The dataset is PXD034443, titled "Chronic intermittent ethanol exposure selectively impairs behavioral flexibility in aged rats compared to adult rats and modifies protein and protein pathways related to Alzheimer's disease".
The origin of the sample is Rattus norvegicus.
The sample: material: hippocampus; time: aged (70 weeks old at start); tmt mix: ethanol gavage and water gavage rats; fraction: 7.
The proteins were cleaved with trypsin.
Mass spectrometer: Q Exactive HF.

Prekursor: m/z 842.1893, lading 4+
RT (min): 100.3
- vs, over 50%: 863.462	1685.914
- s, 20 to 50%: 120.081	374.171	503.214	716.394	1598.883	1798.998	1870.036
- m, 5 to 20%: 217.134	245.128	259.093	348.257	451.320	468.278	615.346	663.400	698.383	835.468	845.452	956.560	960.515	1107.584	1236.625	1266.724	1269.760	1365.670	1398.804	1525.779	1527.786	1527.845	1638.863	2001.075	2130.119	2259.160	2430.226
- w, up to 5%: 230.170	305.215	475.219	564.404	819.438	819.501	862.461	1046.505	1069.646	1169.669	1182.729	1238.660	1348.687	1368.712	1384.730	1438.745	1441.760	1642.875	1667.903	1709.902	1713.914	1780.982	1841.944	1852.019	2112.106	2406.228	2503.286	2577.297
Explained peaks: 863.462: b4, 1685.914: y12, 1798.998: y13, 1870.036: y14, 1598.883: y11, 716.394: b3, 120.081: imm(F), 503.214: int. PFEE, 374.171: int. PFE, 845.452: b4-H2O, 1365.670: b8, 1527.845: y10, 451.320: y1, 1236.625: b7, 2001.075: y15, 698.383: b3-H2O, 1107.584: b6, 835.468: a4, 1398.804: y9, 1269.760: y8, 2130.119: y16, 615.346: b2, 217.134: int. FP-CO, 245.128: int. FP, 663.400: y3, 2259.160: y17, 956.560: y5, 960.515: b5, 468.278: b1, 259.093: int. EE, 2406.228: y18, 1069.646: y6, 819.501: y4, 1780.982: y13-H2O, 1667.903: y12-H2O, 2112.106: y16-H2O, 305.215: whole tag, 1852.019: y14-H2O, 2503.286: y19, 1182.729: y7
Best hit: [TMTpro]-YFTFPFEEMALSAEESLLHRPDK[TMTpro]
ID confidence: almost certain
Next best: none in contention
PTMs: a TMTpro tag on the N-terminus and a TMTpro tag on K23
Calculated mass: 3364.7299 Da
Explained intensity: 85%
Backbone bonds with an ion: 21 of 22
From protein: Glycogen debranching enzyme (Agl, A6HVA9)
Taxon: Rattus norvegicus
Precursor neutral mass: 3364.728 Da
Residues the ladder does not order: P21-D22